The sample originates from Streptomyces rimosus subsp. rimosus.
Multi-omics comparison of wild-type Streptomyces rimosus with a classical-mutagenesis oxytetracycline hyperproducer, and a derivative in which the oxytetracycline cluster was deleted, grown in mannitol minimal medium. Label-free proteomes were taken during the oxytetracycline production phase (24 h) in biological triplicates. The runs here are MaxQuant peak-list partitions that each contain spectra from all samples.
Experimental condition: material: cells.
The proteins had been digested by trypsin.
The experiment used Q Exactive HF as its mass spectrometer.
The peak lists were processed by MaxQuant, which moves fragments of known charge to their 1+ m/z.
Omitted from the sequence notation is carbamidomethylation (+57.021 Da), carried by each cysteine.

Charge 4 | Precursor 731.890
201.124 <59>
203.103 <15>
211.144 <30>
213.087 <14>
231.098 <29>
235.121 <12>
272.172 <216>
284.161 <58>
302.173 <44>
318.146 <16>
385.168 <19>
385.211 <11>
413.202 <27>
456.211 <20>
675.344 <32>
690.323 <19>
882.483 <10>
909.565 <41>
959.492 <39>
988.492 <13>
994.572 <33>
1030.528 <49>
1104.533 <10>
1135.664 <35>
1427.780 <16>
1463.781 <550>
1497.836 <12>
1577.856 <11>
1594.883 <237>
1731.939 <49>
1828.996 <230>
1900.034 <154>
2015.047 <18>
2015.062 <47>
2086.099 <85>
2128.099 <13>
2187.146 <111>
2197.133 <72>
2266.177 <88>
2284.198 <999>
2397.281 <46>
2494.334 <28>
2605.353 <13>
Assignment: SLTEPLPTADAPHPAGPHPESPALRPLR [0.99]
Modified residues: none
Chemical formula: C130H206N38O39
Theoretical neutral mass: 2923.5304 Da
Intensity explained: 69%
Backbone bonds with an ion: 15 of 27
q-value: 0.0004
Protein: Metal-dependent hydrolase (SRIMR7_06975, A0ABY3YVN9)
Species: Streptomyces rimosus
Peak annotations:
909.565: y8
1135.664: y10
1497.836: y14
1594.883: y15
1731.939: y16
1828.996: y17
1900.034: y18
2015.062: y19
2086.099: y20
2187.146: y21
2284.198: y22
2397.281: y23
2494.334: y24
201.124: b2
302.173: b3
1577.856: y15-NH3
2266.177: y22-H2O
2605.353: y25-H2O
284.161: b3-H2O
413.202: b4-H2O
203.103: TE-CO internal
211.144: PL internal
213.087: TE-H2O internal
231.098: TE internal
235.121: PH internal
456.211: PTADA internal